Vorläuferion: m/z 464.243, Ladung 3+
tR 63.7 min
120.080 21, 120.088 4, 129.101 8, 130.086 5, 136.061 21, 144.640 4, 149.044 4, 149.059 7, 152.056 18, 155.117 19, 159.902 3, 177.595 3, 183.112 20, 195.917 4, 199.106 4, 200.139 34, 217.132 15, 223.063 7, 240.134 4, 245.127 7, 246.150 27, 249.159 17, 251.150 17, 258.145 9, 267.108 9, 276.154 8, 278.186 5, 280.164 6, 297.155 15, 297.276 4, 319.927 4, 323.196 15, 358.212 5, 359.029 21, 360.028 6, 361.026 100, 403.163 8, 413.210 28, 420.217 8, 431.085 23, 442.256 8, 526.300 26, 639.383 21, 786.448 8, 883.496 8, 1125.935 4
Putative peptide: NLS(ph)LPFILHEK (99%)
Modified residues: phosphorylation on S3
Elemental formula: C62H100N15O19P
Share of listed intensity explained: 33%
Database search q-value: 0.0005
Protein match: Cationic amino acid transporter 2 (Slc7a2, P18581)
Organism: Mus musculus
Precursor neutral mass: 1389.707 Da
Order taken from the database: N1-L4, E10-K11
Peak labels: immonium F (120.080); y1-H2O (129.101); y1-NH3 (130.086); a2 (200.139); y2-H2O (258.145); y2 (276.154); b3-H3PO4 (297.155); internal LPF (358.212); y3 (413.210); y7++ (442.256); y4 (526.300); y5 (639.383); y6 (786.448); y7 (883.496)

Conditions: The origin of the sample is Mus musculus. Sample details: extract: phosphopeptides (titanium dioxide enrichment). Cleavage enzyme: trypsin. Note that the instrument was Q Exactive.